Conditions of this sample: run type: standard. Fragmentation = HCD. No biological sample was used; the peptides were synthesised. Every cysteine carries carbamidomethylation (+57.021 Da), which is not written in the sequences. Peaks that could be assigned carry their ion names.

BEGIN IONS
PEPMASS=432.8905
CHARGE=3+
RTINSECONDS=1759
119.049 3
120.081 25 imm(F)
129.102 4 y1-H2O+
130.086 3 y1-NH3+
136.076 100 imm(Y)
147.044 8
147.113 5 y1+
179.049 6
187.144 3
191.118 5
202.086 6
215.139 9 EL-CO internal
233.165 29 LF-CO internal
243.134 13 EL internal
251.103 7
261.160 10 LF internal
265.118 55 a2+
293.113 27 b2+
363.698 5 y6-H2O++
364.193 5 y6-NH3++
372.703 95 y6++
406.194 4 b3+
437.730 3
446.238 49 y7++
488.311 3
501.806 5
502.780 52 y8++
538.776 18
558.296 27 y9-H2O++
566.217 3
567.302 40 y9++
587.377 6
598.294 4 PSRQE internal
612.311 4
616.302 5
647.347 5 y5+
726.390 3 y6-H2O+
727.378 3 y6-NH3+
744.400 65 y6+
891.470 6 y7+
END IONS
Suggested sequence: YELFPSRQEK
How sure: very strong, 99%
PTMs: none
Molecular formula: C59H89N15O18
Calculated mass: 1295.6510 Da
Explained intensity: 88%
Residues the ladder does not order: S6-E9